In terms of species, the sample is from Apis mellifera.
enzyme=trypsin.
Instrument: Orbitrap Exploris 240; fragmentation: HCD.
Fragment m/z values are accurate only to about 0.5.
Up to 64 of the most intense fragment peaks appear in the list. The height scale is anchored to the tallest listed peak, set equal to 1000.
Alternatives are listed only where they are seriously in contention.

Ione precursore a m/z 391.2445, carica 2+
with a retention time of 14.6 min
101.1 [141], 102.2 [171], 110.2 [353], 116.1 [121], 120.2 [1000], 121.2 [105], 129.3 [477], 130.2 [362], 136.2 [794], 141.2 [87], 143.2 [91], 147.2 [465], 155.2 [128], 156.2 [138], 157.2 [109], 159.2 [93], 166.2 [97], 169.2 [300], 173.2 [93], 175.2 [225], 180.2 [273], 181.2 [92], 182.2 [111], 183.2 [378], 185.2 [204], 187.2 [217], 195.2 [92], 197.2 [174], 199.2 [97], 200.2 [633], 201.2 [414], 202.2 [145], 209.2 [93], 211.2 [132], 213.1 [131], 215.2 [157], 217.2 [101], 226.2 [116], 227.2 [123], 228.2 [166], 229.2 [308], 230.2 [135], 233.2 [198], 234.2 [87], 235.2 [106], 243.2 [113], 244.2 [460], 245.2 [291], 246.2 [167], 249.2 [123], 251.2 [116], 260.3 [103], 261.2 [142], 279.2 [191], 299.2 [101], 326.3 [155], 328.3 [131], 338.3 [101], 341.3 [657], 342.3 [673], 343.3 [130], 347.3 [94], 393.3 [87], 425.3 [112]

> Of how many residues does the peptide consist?
It contains 7 residues.

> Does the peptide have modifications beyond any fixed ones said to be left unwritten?
None to report.

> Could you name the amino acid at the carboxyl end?
K, that is, lysine.

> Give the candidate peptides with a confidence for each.
VELVPPK
Assignment confidence: 0.85
Also possible: LDLVPPK (0.05)
More than one sequence is compatible with the scan.

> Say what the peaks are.
* 342.3 = b3+
* 341.3 = y3+
* 147.2 = y1+
* 244.2 = y2+
* 229.2 = b2+
* 226.2 = y2-H2O+

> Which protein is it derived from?
ATP synthase subunit g (LOC726222, A0A7M7LTA8), residues 32 to 38; number of other genes with the same peptide: 1.